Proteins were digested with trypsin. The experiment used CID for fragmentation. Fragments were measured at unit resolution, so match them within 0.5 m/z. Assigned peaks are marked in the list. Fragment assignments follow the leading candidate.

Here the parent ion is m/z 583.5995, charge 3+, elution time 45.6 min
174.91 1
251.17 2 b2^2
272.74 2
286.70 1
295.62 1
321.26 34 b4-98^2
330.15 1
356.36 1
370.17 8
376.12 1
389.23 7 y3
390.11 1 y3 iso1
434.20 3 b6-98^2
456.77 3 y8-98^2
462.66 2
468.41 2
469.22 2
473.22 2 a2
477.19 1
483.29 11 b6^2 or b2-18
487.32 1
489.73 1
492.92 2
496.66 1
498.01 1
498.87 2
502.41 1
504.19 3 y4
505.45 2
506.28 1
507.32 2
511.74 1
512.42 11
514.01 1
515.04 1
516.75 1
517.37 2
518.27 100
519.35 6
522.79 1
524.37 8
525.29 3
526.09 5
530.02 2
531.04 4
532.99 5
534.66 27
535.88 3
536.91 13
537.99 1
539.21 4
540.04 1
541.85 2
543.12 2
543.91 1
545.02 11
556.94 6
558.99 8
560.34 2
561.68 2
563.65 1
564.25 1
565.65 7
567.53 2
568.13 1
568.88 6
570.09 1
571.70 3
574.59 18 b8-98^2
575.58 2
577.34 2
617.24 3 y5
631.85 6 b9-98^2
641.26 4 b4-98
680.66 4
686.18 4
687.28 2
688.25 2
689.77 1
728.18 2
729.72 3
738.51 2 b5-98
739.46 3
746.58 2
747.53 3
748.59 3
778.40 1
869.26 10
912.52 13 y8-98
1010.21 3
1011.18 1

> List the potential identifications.
[TMT6plex]-DRAS[Phospho]PES[Phospho]LDLTR (0.99)

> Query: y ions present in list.
y3, y4 and y5.